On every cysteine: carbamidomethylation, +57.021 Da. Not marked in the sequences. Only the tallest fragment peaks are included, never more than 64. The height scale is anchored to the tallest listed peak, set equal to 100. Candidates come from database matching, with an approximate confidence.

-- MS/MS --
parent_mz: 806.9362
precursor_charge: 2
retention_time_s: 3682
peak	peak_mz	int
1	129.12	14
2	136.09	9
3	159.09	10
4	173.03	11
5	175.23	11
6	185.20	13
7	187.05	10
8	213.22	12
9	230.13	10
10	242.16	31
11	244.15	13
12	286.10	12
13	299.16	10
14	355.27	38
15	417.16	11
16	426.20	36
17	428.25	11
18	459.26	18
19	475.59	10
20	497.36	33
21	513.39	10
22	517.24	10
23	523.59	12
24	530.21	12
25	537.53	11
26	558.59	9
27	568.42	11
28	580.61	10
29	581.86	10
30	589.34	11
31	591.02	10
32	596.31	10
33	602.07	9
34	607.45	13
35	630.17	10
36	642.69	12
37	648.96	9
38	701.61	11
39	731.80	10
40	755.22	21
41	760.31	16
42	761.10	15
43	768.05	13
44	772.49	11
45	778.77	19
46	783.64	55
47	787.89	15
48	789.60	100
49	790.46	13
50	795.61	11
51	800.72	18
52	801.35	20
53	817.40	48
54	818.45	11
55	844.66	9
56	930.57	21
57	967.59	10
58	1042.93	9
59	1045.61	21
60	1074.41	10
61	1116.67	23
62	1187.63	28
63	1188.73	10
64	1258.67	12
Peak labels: y1 +R at 175.23; y4 +GVQ at 459.26; y5 +A at 530.21; y7 +TE at 760.31; y8 +G at 817.40; y9 +L at 930.57; y10 +D at 1045.61; y10++ at 523.59; y11 +A at 1116.67; y12 +A at 1187.63; y13 +A at 1258.67; b2 +(carb)-VV at 242.16; b3 +L at 355.27; b4 +A at 426.20; b5 +A at 497.36; b6 +A at 568.42; y8 13C at 818.45; y12 13C at 1188.73
Putative IDs:
1. (carb)-VVLAAADLGTEAGVQR (confidence 90%)
PTMs: carbamylation on the N-terminus
Formula: C68H117N21O24
Calculated monoisotopic mass: 1611.8580 Da
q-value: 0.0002
From protein: Sepiapterin reductase (Spr, Q64105)
Protein positions: 64-79
Observed mass: 1611.858 Da

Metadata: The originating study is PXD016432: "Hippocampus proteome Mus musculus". The sample was sourced from Mus musculus. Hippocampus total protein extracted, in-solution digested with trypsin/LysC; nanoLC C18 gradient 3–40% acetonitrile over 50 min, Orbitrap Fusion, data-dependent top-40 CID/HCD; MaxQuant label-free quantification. Digestion was done with trypsin. Spectra from Orbitrap Fusion ETD, fragmentation method HCD. Fragment tolerance: 0.5 m/z.